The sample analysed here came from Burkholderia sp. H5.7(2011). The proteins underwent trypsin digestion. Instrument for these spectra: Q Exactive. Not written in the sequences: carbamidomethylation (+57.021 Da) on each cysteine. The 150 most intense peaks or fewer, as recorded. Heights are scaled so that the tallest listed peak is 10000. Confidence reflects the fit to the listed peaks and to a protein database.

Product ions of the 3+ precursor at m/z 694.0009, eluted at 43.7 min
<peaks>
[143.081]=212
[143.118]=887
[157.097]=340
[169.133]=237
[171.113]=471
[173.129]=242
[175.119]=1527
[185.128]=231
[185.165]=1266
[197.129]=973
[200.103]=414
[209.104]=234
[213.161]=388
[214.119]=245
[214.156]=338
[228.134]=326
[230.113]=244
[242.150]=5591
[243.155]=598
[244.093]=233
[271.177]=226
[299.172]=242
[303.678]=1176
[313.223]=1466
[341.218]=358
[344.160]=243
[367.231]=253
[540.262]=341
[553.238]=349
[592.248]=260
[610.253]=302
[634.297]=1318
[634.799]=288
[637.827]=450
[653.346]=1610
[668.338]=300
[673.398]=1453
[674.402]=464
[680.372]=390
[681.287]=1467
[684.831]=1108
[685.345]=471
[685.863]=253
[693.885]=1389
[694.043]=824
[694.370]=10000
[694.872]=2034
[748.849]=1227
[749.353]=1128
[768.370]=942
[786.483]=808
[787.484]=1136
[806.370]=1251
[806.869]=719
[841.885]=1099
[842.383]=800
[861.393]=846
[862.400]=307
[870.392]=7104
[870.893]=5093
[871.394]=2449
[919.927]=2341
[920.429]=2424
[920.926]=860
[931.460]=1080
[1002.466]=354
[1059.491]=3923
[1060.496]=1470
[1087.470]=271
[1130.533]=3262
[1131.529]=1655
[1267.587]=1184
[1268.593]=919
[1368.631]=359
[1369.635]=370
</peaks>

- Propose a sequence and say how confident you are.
  AGLVGADGATHAGAYDLAFM(ox)R
P(correct): 99%

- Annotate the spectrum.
  - y17++, 870.392
- b3, 242.150
- y17++ M+1, 870.893
- y9, 1059.491
- y10, 1130.533
- y17++ M+2, 871.394
- y18++ M+1, 920.429
- y18++, 919.927
- y10 M+1, 1131.529
- y5, 653.346
- y1, 175.119
- y9 M+1, 1060.496
- a4, 313.223
- y11++, 634.297
- LV-CO internal, 185.165
- y15++, 806.370
- y14++, 748.849
- y11, 1267.587
- y14++ M+1, 749.353
- y16++, 841.885
- y6, 768.370
- y11 M+1, 1268.593
- GL-CO internal, 143.118
- y18++ M+2, 920.926
- y17-H2O++, 861.393
- y16++ M+1, 842.383
- y15++ M+1, 806.869
- b3 M+1, 243.155
- GL internal, 171.113
- AGA internal, 200.103
- LV internal, 213.161
- y12 M+1, 1369.635
- y12, 1368.631
- b4, 341.218
- y8, 1002.466
- y4, 540.262
- VG internal, 157.097
- a3, 214.156
- VGA internal, 228.134
- y11++ M+1, 634.799
- GAT internal, 230.113
- HA internal, 209.104
- GAD internal, 244.093
- LA internal, 185.128

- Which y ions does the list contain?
  y1, y4, y5, y6, y8, y9, y10, y11, y12, y14, y15, y16, y17 and y18.

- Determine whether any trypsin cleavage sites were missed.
  Zero missed sites.